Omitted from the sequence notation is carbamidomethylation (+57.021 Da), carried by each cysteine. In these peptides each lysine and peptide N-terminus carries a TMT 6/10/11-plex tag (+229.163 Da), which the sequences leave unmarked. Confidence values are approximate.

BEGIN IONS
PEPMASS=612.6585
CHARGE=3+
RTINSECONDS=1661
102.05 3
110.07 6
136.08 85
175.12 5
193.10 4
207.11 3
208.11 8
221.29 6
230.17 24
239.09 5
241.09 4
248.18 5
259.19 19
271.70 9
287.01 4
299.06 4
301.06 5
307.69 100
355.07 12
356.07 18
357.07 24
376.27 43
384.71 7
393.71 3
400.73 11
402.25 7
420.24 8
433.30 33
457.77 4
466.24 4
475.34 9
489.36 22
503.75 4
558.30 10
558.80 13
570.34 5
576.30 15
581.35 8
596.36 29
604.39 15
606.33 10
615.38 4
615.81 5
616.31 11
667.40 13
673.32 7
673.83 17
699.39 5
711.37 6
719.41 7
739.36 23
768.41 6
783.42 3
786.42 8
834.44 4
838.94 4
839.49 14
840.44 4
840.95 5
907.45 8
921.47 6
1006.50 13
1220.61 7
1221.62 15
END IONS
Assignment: TAPAESYGYAYGK (prob. 99%)
Mods: only the fixed ones; Molecular formula: C79[13C]8H128N16[15N]2O25; Theoretical neutral mass: 1834.9507 Da; Matched intensity: 34%; Cleavages seen: 9 of 12; From protein: Polysaccharide biosynthesis protein (DQK91_12435, A0A6M4XJ81); Location: 259-271; Protein's organism: Oceanidesulfovibrio marinus; Precursor neutral mass: 1834.954 Da; Order taken from the database: T1-A2, P3-A4, Y7-G8
Ions assigned: 102.05 = Imm-E, 136.08 = Imm-Y, 230.17 = tag ion, 376.27 = y1, 402.25 = b2, 433.30 = y2, 570.34 = b4, 596.36 = y3, 667.40 = y4, 699.39 = b5, 768.41 = b6-H2O, 786.42 = b6, 1006.50 = b8
Probable co-eluting peptide: RLDGEISDDDLK/3 at m/z 612.00, with 489.36 = y2, 604.39 = y3, 719.41 = y4, 834.44 = y5, 921.47 = y6, 1220.61 = y9

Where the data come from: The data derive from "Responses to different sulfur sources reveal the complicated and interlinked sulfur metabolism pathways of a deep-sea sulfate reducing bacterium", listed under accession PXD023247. Sample from Oceanidesulfovibrio marinus. A sulfate-reducing bacterium isolated from deep-sea cold seep sediment was grown in sulfate-reducing medium with different added sulfur sources (sulfate, thiosulfate, sulfite, sulfide) or incubated in situ at a cold seep versus the laboratory, and its proteome was compared by TMT-labelled quantitative proteomics. The runs are high-pH reverse-phase fractions of a pooled TMT-labelled peptide mixture. Sample conditions: run type: fraction series; strain: CS1; material: cells. Cleaved with trypsin. Fragmentation was carried out by HCD, with Q Exactive Plus as the instrument.